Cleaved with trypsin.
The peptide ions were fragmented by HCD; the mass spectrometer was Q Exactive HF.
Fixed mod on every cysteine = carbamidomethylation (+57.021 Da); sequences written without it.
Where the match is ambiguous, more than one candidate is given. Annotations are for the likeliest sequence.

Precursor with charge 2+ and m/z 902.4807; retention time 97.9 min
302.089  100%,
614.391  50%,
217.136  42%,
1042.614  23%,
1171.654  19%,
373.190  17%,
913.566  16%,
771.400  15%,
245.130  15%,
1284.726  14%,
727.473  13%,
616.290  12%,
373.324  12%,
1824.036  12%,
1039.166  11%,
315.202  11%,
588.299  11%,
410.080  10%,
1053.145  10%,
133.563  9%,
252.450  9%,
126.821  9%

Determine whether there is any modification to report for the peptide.
Yes. Present: oxidation on M4.

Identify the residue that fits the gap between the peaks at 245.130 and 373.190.
Difference 128.060, in line with glutamine (Q) (residue mass 128.059).

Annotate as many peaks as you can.
614.39 y6
217.14 a2
1042.61 y10
1171.65 y11
373.19 b3
913.57 y9
245.13 b2
1284.73 y12
727.47 y7
616.29 b5-NH3
315.20 y3-H2O

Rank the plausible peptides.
{"MIQM[Oxidation]LEESVLPIASVK": "firm, 99%"}

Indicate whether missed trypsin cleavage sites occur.
There are none.